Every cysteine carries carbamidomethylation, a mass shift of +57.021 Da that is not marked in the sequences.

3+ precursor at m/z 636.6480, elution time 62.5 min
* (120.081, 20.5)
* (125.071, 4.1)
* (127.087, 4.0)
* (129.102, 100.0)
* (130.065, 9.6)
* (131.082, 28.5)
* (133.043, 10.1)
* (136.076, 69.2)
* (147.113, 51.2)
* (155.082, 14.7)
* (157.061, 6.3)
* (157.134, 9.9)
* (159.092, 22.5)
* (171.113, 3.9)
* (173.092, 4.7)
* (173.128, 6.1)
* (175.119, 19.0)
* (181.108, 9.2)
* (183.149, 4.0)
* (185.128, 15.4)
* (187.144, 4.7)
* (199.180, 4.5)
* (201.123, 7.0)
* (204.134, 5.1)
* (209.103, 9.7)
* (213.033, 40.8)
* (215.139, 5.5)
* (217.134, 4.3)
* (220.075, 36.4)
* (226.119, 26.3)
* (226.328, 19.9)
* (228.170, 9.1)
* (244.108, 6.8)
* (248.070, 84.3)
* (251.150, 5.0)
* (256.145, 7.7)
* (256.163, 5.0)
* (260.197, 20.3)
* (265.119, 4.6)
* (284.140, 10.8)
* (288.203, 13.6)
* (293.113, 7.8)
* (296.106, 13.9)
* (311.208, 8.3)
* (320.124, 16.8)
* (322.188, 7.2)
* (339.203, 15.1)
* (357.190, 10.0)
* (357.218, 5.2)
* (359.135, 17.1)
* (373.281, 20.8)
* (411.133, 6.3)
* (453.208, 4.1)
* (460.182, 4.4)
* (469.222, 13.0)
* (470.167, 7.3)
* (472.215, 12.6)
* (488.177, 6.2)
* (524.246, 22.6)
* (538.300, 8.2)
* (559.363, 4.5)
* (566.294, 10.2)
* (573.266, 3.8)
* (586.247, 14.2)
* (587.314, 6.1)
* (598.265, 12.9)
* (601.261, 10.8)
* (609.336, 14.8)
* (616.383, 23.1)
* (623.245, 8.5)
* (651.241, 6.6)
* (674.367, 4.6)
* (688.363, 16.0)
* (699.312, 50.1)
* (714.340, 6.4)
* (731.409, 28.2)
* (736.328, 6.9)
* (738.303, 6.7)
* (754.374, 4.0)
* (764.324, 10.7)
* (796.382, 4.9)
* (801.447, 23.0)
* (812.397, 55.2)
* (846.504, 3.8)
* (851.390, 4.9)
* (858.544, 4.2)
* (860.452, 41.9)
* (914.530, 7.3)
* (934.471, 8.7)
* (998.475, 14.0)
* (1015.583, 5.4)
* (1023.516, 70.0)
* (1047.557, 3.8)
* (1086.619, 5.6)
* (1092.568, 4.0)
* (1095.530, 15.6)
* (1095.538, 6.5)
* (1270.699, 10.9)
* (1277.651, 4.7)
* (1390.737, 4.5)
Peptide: VKPSSAENPWLTEYMR
Probability correct: 0.99
Modifications: none | Calculated mass: 1906.9247 Da | Matched intensity: 19% | Backbone bonds with an ion: 8 of 15 | Protein's organism: Rattus norvegicus
Annotation:
imm Y 136.08
imm W 159.09
y1 175.12
b2 228.17
y3 469.22
y4 598.27
y5 699.31
b8-NH3 796.38
y6 812.40
y7 998.48
y8 1095.53
Likely interfering peptide: SCYEDGWLIK/2 at m/z 635.79, with y1 147.11, b2 248.07, y2 260.20, y3 373.28, b3 411.13, y4 559.36, y5 616.38, y6 731.41, y7 860.45, y8 1023.52

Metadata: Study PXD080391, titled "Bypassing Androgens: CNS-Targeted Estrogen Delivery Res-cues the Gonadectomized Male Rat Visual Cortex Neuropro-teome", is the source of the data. Sample source (organism): Rattus norvegicus. Sample details: strain: Brown Norway; material: visual cortex; treatment: orchiectomy. Peptides were produced with trypsin as the protease. What were the spectra measured on? Orbitrap Exploris 480.